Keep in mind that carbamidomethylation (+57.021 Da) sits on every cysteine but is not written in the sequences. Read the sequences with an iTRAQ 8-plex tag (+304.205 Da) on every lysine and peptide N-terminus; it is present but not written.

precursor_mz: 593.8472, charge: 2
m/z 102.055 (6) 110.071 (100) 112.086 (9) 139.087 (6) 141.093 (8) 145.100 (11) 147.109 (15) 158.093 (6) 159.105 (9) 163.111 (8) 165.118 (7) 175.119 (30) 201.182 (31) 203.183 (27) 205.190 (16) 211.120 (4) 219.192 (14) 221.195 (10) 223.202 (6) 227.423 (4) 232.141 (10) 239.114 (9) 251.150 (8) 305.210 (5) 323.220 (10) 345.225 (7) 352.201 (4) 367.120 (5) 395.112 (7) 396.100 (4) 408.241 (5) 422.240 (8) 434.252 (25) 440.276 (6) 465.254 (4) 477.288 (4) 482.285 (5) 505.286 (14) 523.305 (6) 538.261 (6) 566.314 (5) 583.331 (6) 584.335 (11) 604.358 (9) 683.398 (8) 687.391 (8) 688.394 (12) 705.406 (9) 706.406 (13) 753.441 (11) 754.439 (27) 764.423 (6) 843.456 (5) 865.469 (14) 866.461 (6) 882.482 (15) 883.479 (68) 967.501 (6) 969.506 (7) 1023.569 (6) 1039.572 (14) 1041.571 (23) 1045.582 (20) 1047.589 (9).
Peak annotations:
- y1 +R, 175.119
- y2 +G, 232.141
- y3 +I, 345.225
- y4 +H, 482.285
- y5 +T, 583.331
- y7 +AV, 753.441
- b1 +E, 434.252
- b2 +A, 505.286
- b3 +V, 604.358
- b4 +T, 705.406
- y1-NH3, 158.093
- y4-NH3, 465.254
- y5-NH3, 566.314
- b4-H2O, 687.391
- a2, 477.288
- imm(E), 102.055
- imm(H), 110.071
- imm(R-NH3), 112.086
Potential peptides:
1. EAVTHIGR - very high
Modified residues: only the fixed ones; Molecular formula: C44[13C]7H87N16[15N]O15; Calculated monoisotopic mass: 1185.6773 Da; Mass error: +2.2 ppm; Matched intensity: 34%; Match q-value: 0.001; Order not shown by the fragments: none

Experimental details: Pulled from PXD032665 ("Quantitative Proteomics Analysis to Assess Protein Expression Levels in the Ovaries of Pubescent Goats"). Sampled organism(s): Capra hircus. Sample conditions: strain: Anhui white goat; material: ovary; itraq mix: prepubertal and pubertal ovaries. The digest was prepared with trypsin. Recorded on Q Exactive HF.